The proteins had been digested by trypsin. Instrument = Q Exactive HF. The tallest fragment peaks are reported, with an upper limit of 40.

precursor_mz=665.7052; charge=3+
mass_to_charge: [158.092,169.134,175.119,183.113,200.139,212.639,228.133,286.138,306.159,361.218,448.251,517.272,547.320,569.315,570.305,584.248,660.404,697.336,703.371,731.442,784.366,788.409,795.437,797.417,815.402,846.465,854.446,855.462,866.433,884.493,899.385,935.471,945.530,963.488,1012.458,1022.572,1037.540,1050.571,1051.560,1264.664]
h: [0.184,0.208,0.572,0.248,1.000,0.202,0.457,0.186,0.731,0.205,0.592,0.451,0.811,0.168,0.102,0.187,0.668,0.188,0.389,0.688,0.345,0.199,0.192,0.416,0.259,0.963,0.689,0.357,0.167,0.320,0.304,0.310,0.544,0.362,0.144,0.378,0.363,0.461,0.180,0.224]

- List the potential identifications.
  NLANRVEGPVVDALVSSVR (confidence 99%)

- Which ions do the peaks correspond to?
  y1-NH3 158.09, y1 175.12, a2 200.14, b2 228.13, int VEG 286.14, y3 361.22, y4 448.25, b10-NH3^2 517.27, y5 547.32, b5 569.32, y6 660.40, y7 731.44, b7 797.42, y8 846.47, b8 854.45, y17^2 884.49, y9 945.53, a10 1022.57, b10 1050.57, b12 1264.66
Probably co-isolated: FLLHYNFPPYSVGEVGR, 3+, precursor 665.68. Ions: y7 703.37, b6 788.41, y8 866.43, b7 935.47, y9 963.49